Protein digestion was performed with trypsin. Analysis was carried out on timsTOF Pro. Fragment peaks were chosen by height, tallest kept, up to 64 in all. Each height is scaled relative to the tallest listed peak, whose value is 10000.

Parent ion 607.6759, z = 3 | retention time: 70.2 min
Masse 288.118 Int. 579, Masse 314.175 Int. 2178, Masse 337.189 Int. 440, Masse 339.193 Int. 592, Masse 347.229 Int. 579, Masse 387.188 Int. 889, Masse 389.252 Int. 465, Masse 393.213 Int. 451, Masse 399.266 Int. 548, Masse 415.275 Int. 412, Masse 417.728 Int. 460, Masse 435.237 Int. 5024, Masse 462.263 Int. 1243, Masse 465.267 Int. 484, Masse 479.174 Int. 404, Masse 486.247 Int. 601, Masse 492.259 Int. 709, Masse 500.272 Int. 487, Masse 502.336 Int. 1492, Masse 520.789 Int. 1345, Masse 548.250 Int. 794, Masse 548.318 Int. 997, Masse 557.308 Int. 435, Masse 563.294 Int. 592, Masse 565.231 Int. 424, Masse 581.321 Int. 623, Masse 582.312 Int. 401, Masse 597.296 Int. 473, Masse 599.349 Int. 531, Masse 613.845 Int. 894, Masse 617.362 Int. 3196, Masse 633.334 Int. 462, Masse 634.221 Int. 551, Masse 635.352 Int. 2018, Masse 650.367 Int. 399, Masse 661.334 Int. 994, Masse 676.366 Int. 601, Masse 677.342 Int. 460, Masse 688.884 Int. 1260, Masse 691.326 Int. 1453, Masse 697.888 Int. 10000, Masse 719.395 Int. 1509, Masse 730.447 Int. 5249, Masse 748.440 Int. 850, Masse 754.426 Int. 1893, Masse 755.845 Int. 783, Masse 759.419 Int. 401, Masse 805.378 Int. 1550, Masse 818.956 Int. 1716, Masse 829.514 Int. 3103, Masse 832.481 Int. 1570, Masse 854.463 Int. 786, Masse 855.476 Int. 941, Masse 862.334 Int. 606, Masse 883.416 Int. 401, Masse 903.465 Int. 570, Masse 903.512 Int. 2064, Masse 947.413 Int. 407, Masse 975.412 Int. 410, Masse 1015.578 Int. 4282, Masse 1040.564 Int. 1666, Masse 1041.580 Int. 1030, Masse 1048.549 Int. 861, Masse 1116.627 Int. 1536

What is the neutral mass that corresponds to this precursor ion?
Neutral mass = 3 × (m/z − 1.00728) = 1820.006 Da.

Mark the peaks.
y14++	697.888
b3+	314.175
y9+	903.512
y15++	754.426
y16++	818.956
y10+	1040.564
y8+	832.481
y7+	719.395
y10++	520.789
y14-H2O++	688.884
y4+	462.263
y12++	613.845
y17++	854.463
internal PASVH	492.259
internal PASVHA	563.294
y3+	347.229

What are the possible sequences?
  LAELPASVHALTGVDLSK - 99%

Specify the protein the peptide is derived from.
Flotillin-2 (FLOT2, Q14254), residues 399 to 416.

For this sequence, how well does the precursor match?
With a calculated m/z of 607.6754, the error comes to +0.8 ppm.

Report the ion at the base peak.
That's y14++ at m/z 697.888, in other words the last 14 residues (PASVHALTGVDLSK), charge 2+.

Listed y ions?
y3, y4, y7, y8, y9, y10, y12, y14, y15, y16 and y17.